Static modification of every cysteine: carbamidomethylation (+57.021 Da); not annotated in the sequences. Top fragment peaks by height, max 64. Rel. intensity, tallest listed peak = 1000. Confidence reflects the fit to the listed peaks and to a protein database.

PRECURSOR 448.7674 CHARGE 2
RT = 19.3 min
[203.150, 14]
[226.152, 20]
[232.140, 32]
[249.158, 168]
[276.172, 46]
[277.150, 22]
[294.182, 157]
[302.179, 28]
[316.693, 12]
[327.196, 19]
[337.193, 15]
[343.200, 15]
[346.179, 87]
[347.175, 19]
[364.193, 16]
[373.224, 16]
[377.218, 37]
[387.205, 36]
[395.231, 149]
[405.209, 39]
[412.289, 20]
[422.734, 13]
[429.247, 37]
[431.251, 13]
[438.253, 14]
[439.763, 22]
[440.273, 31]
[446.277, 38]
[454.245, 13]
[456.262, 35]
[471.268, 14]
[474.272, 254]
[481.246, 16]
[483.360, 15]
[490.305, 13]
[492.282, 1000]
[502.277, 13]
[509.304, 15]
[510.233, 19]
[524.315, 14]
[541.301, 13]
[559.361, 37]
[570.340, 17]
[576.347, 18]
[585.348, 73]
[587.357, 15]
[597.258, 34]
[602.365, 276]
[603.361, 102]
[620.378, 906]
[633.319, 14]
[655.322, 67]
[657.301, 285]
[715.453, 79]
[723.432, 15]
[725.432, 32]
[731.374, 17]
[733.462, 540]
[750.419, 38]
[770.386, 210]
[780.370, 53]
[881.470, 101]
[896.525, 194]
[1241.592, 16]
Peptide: YLKPTFK (confidence 0.99)
PTMs: none | Theoretical neutral mass: 895.5167 Da | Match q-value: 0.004 | Precursor neutral mass: 895.520 Da | Peptide ends: one end was not made by the enzyme
Peak identities:
294.182  y2
395.231  y3
492.282  y4
620.378  y5
733.462  y6
302.179  b5^2
750.419  b6
276.172  y2-H2O
377.218  y3-H2O
474.272  y4-H2O
602.365  y5-H2O
715.453  y6-H2O
249.158  a2
439.763  prec-H2O^2
896.525  prec
346.179  internal PTF

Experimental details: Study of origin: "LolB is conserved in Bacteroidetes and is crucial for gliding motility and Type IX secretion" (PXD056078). Origin (species): Flavobacterium johnsoniae. Enzymatic digestion was performed using trypsin. Instrument = timsTOF Pro.